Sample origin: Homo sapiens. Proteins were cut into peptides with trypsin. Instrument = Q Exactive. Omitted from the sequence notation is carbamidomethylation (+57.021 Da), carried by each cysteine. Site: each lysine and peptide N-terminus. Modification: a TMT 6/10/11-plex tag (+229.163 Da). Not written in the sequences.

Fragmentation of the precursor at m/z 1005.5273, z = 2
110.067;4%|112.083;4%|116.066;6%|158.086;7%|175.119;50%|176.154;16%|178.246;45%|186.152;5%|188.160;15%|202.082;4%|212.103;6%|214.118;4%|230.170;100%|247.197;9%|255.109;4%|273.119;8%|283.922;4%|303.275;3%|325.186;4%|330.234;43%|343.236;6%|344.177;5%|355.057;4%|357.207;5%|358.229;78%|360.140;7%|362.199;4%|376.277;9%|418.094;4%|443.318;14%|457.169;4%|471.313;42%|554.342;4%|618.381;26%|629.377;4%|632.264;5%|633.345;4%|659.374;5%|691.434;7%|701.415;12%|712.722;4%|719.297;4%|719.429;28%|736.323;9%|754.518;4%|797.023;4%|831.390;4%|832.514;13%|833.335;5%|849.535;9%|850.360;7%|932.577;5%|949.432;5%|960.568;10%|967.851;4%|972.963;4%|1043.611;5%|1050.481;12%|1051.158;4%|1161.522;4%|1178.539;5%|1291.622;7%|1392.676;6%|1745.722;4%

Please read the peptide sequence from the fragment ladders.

The precursor appears at m/z 1005.5273 with charge 2+; its neutral mass is 2009.040 Da.

y series, read from the C-terminus, beginning at water plus a proton (19.018):
y1 175.119: +156.101 = R
y(n) 736.323: +561.204 = a gap (residues unknown)
y(n) 850.360: +114.037 = N
y(n) 949.432: +99.072 = V
y(n) 1050.481: +101.049 = T
y(n) 1178.539: +128.058 = Q
y(n) 1291.622: +113.083 = L/I
y(n) 1392.676: +101.054 = T
Delta mass, final y ion to intact peptide (MH+): 617.37 = a gap (residues unknown)

b series | from N-terminus | start H+ (1.007):
b1 358.229: +357.222 = Q with the terminal +229.16
b2 471.313: +113.084 = L/I
b3 618.381: +147.068 = F
b4 719.429: +101.048 = T
b5 832.514: +113.085 = L/I
b6 960.568: +128.054 = Q

The steps fix QLFTLQTVN<561.204>R, where a mass stands for residues that they leave open. Mass does not tell L from I, so L stands for either.

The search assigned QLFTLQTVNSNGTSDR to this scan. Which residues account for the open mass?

SNGTSD weighs 561.203, for the gap of 561.204.
Whole peptide: calculated 2009.038 Da, measured 2009.040.

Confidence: confident
Identified fragments: y1 at 175.119, internal NS at 202.082, internal VN at 214.118, tag ion at 230.170, y2-NH3 at 273.119, a1 at 330.234, b1 at 358.229, a2 at 443.318, b2 at 471.313, b3 at 618.381, y6-NH3 at 632.264, a4 at 691.434, b4-H2O at 701.415, y7-NH3 at 719.297, b4 at 719.429, y7 at 736.323, b5 at 832.514, y8-NH3 at 833.335, y8 at 850.360, a6 at 932.577, y9 at 949.432, b6 at 960.568, b7-H2O at 1043.611, y10 at 1050.481, y11-NH3 at 1161.522, y11 at 1178.539, y12 at 1291.622, y13 at 1392.676